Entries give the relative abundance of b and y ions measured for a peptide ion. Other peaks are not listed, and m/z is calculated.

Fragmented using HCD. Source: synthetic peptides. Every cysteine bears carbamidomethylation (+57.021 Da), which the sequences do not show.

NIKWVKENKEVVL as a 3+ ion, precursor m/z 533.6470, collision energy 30
132.102 80 y1
228.134 30 b2
231.170 41 y2
356.229 6 b3
449.761 6 b7^2
479.782 6 y8^2
529.316 4 y9^2
542.309 19 b4
570.830 9 b9^2
622.356 19 y10^2
635.351 39 b10^2
641.377 17 b5
684.885 100 b11^2
686.403 67 y11^2
701.419 6 y6
734.420 67 b12^2
742.945 7 y12^2
830.462 9 y7
1012.557 2 b8

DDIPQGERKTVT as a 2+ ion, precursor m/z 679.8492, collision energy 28
231.061 6 b2
344.145 5 b3
459.754 1 y8^2
508.280 100 y9^2
564.822 30 y10^2
570.786 7 b10^2
604.378 3 y5
620.320 11 b11^2
622.336 8 y11^2
790.442 6 y7
918.500 4 y8
1015.553 29 y9
1039.517 2 b9

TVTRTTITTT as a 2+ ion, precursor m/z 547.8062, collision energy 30
120.066 83 y1
201.123 10 b2
221.113 85 y2
322.161 11 y3
387.229 8 b7^2
437.753 5 b8^2
488.277 13 b9^2
559.320 14 b5
660.367 4 b6
773.452 88 b7
874.499 100 b8
894.489 3 y8
975.547 34 b9

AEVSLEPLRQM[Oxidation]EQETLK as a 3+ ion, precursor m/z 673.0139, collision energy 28
147.113 9 y1
201.087 74 b2
260.197 5 y2
300.155 10 b3
361.245 6 y3
387.187 5 b4
490.287 2 y4
500.271 1 b5
589.795 2 y9^2
618.346 3 y5
646.337 2 y10^2
694.864 62 y11^2
747.388 2 y6
759.385 37 y12^2
815.927 33 y13^2
859.443 100 y14^2
894.424 2 y7
908.977 58 y15^2
973.499 2 y16^2
1022.482 1 y8

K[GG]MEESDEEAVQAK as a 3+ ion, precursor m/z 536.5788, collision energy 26
147.113 5 y1
218.150 17 y2
223.142 2 y4^2
258.661 3 y5^2
316.639 4 b4^2
323.182 3 y6^2
346.208 27 y3
360.155 2 b5^2
374.186 16 b2
387.703 3 y7^2
417.669 9 b6^2
445.217 3 y8^2
445.277 52 y4
482.190 15 b7^2
488.733 2 y9^2
503.228 14 b3
516.314 100 y5
546.711 16 b8^2
582.230 7 b9^2
631.764 2 b10^2
632.271 23 b4
645.357 65 y6
683.296 2 y12^2
719.303 17 b5
774.399 18 y7
834.330 38 b6
889.426 5 y8
963.372 26 b7
976.458 2 y9
1092.415 6 b8
1163.452 5 b9

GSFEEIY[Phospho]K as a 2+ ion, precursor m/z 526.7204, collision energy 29
145.061 15 b2
147.113 8 y1
292.129 8 b3
381.159 1 y5^2
390.142 67 y2
421.172 5 b4
454.694 50 y6^2
498.210 1 y7^2
503.227 62 y3
550.214 3 b5
632.269 83 y4
761.312 100 y5
908.380 44 y6

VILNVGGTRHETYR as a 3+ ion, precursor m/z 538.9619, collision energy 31
175.119 2 y1
213.160 15 b2
326.244 1 b3
439.230 2 y3
440.287 1 b4
510.254 2 y8^2
538.765 32 y9^2
588.299 10 y10^2
645.321 32 y11^2
701.863 100 y12^2
705.331 1 y5
758.405 11 y13^2

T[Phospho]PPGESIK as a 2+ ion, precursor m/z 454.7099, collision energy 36
147.113 22 y1
260.197 4 y2
315.676 8 y6^2
347.229 10 y3
364.203 19 y7^2
476.271 3 y4
533.293 20 y5
630.346 100 y6
727.398 19 y7